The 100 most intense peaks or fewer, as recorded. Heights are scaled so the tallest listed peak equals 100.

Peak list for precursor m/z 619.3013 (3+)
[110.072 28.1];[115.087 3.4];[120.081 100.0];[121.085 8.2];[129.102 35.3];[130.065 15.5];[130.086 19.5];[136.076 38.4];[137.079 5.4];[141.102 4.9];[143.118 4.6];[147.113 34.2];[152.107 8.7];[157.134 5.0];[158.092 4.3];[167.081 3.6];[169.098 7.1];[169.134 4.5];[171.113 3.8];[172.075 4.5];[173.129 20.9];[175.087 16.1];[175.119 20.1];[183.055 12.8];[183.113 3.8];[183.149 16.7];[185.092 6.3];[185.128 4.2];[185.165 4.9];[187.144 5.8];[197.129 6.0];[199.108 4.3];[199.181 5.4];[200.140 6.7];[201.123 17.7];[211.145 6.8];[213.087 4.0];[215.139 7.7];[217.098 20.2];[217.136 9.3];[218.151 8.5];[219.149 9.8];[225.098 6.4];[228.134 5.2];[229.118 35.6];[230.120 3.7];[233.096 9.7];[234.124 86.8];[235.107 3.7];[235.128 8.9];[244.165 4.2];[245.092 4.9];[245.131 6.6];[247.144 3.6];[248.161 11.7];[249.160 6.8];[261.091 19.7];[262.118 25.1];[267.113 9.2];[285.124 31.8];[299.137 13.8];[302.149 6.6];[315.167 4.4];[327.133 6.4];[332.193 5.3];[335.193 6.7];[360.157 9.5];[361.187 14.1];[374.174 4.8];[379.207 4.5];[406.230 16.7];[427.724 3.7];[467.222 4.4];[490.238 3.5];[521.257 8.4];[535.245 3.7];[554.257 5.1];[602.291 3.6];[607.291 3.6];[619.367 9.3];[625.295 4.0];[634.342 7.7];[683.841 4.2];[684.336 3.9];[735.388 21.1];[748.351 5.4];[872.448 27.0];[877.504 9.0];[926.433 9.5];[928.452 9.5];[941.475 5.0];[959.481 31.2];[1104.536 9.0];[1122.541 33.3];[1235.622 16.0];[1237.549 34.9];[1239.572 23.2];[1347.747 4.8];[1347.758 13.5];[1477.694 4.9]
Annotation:
147.113 → y1
248.161 → y2
335.193 → y3
406.230 → y4
521.257 → y5
634.342 → y6
735.388 → y7
872.448 → y8
959.481 → y9
1122.541 → y10
1235.622 → y11
683.841 → y12++
748.351 → y13++
262.118 → b2
361.187 → b3
129.102 → y1-H2O
130.086 → y1-NH3
427.724 → y8-H2O++
941.475 → y9-H2O
1104.536 → y10-H2O
1477.694 → y13-H2O
245.092 → b2-NH3
234.124 → a2
928.452 → precursor++
187.144 → TL-CO internal
197.129 → TL-H2O internal
201.123 → VE-CO internal
215.139 → TL internal
217.136 → ML-CO internal
219.149 → FV-CO internal
225.098 → SH internal
229.118 → VE internal
233.096 → EM-CO internal
245.131 → ML internal
247.144 → FV internal
261.091 → EM internal
360.157 → VEM internal
374.174 → EML internal
467.222 → HTLD internal
110.072 → imm H
120.081 → imm F
136.076 → imm Y
121.085 → imm F M+1
137.079 → imm Y M+1
230.120 → VE internal M+1
235.128 → a2 M+1
684.336 → y12++ M+1
Best hit: NFVEMLYSHTLDASTK (99%)
Modifications: none | Formula: C82H126N20O27S | Monoisotopic mass: 1854.8822 Da | Mass error: -0.1 ppm | Precursor neutral mass: 1854.882 Da

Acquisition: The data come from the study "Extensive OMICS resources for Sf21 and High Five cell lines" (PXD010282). Species listed for the study: Spodoptera frugiperda and Trichoplusia ni. Conditions of this sample: strain: Sf21; material: cells; extract: tryptic peptides, high pH reversed-phase prefractionated; method: MaxQuant Andromeda peak list, HCD FTMS. The digestion used trypsin. The software merged each recognised isotope cluster into one peak at charge 1.